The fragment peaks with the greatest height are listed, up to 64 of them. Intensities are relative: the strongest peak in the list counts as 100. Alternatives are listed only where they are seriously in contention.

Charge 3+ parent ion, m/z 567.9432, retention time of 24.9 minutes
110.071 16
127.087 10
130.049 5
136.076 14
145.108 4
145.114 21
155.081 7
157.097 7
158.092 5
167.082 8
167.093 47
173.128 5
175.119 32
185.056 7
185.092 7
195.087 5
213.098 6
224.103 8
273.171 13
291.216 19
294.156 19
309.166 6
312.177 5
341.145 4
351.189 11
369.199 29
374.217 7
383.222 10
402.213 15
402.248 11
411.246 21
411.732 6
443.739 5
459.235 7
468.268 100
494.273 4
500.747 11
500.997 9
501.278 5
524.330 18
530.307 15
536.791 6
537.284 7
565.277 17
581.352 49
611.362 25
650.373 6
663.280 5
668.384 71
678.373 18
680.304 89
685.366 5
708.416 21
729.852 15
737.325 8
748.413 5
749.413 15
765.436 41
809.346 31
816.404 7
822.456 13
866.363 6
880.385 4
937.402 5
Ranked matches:
  [iTRAQ4plex]-QEYDEAGPSIVH[Carbamidomethyl]R 0.75
  another sequence or form 0.25
Precursor neutral mass: 1700.808 Da
Labelled peaks: 110.071 -> imm H | 127.087 -> int GP-CO | 136.076 -> imm Y | 145.108 -> whole tag | 155.081 -> int GP | 157.097 -> int PS-CO | 158.092 -> y(1)-NH3+ | 167.082 -> int PS-H2O | 175.119 -> y(1)+ | 185.092 -> int PS | 273.171 -> b(1)+ | 294.156 -> int VH[Carbamidomethyl] | 351.189 -> y(2)-H2O+ | 369.199 -> y(2)+ | 374.217 -> a(2)+ | 383.222 -> y(6)++ | 402.213 -> b(2)+ | 411.732 -> y(7)++ | 468.268 -> y(3)+ | 494.273 -> int SIVH[Carbamidomethyl] | 537.284 -> a(3)+ | 565.277 -> b(3)+ | 581.352 -> y(4)+ | 650.373 -> y(5)-H2O+ | 663.280 -> b(4)-NH3+ | 668.384 -> y(5)+ | 680.304 -> b(4)+ | 748.413 -> y(6)-NH3+ | 765.436 -> y(6)+ | 809.346 -> b(5)+ | 822.456 -> y(7)+ | 880.385 -> b(6)+ | 937.402 -> b(7)+

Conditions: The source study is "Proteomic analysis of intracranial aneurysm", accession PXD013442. Taxonomy: Homo sapiens. Conditions of this sample: material: brain vessel tissue; groups in itraq mix: control and three intracranial aneurysm subgroups (pooled). The proteins had been digested by trypsin. The instrument was LTQ Orbitrap, and the fragmentation method was HCD.